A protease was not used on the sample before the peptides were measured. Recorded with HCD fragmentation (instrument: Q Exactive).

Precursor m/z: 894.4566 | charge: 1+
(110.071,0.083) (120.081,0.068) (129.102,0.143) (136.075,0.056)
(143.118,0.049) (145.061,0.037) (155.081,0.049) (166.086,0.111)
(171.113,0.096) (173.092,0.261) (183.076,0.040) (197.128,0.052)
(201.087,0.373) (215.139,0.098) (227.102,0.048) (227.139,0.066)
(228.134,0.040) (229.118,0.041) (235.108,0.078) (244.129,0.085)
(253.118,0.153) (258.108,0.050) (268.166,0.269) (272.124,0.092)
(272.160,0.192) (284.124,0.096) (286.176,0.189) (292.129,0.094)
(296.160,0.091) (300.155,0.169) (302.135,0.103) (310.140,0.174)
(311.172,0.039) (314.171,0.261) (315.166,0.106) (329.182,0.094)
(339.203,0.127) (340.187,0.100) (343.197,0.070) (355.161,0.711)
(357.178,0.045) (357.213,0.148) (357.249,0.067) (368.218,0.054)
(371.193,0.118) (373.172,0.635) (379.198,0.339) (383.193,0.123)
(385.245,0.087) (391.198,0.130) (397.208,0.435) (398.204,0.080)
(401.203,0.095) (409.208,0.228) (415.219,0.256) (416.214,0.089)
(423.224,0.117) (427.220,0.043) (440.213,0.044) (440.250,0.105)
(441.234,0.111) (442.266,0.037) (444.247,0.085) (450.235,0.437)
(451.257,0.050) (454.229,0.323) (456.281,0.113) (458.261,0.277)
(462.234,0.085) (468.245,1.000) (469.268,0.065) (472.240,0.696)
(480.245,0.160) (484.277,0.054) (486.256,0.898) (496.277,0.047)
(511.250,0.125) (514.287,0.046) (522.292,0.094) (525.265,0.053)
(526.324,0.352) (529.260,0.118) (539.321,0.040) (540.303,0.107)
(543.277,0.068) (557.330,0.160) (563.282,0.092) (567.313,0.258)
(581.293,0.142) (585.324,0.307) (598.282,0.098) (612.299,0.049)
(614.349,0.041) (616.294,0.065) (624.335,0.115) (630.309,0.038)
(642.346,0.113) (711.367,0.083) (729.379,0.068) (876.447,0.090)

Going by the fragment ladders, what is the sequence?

The uncharged mass of the precursor at m/z 894.4566 (1+) is 893.449 Da.

y ions: C-terminus first, starting mass water plus a proton (19.018):
y1 166.086: +147.068 = F
y2 253.118: +87.032 = S
y3 310.140: +57.022 = G
y4 409.208: +99.068 = V
y5 480.245: +71.037 = A
y6 581.293: +101.048 = T
How far from the last y ion to MH+? 313.16 = a stretch of undetermined residues

In the b series, reading runs from the N-terminus and begins at a proton (1.007):
b2 201.087: +200.080 = a gap that may be A + E, or C + P (this step gives no order)
b3 314.171: +113.084 = L/I
b4 415.219: +101.048 = T
b5 486.256: +71.037 = A
b6 585.324: +99.068 = V
b7 642.346: +57.022 = G
b8 729.379: +87.033 = S
Subtract the last b ion from the whole peptide (MH+, less water): 147.07 = F

Result: <gap 200.080>LTAVGSF, incomplete where a mass is shown. Any L could be I.

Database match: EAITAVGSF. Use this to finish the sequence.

200.080: EA, 200.080 by calculation
The whole peptide comes to 893.449 Da, against 893.449 measured.

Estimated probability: 0.99
Assigned peaks: imm. F (120.081), y1+ (166.086), a2+ (173.092), b2+ (201.087), int AVG (228.134), y2-H2O+ (235.108), int VGS (244.129), y2+ (253.118), int TAV (272.160), a3+ (286.176), y3-H2O+ (292.129), y3+ (310.140), b3+ (314.171), int AVGS (315.166), int TAVG (329.182), int AITA (357.213), int ITAV (385.245), y4-H2O+ (391.198), b4-H2O+ (397.208), y4+ (409.208), b4+ (415.219), a5+ (458.261), y5-H2O+ (462.234), b5-H2O+ (468.245), y5+ (480.245), b5+ (486.256), a6+ (557.330), y6-H2O+ (563.282), b6-H2O+ (567.313), y6+ (581.293), b6+ (585.324), a7+ (614.349), b7-H2O+ (624.335), b7+ (642.346), b8-H2O+ (711.367), b8+ (729.379), precursor-H2O+ (876.447)